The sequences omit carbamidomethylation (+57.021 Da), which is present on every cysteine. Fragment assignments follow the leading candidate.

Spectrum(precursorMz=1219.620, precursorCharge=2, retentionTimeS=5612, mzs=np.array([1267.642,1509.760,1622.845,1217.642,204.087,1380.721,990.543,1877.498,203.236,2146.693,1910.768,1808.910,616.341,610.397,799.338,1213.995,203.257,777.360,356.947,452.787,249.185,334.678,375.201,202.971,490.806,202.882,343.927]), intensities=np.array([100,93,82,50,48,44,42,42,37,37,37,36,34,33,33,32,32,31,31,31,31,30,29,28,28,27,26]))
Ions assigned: 375.20 y3 +AER, 616.34 y5 +QL, 990.54 y8 +FVQ, 1267.64 y10 +YN, 1380.72 y11 +I, 1509.76 y12 +E, 1622.85 y13 +I, 1808.91 y14 +W, 799.34 b8-NH3
Candidate: SGSVANNWIEIYNFVQQLAER
Certainty: 0.90
Elemental formula: C109H164N30O34; Intensity explained: 45%; Taxon: Homo sapiens; Precursor neutral mass: 2437.225 Da; Order not fixed by the main ion series: S1-N7, Y12-N13, F14-Q16, Q17-L18, A19-R21

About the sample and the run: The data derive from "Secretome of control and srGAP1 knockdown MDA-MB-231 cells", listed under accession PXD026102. This one is from Homo sapiens. Sample details: strain: MDA-MB-231; material: conditioned medium (secretome); health: breast cancer; time: 48 h conditioning. The enzyme used for digestion was trypsin. The instrument was Q Exactive HF.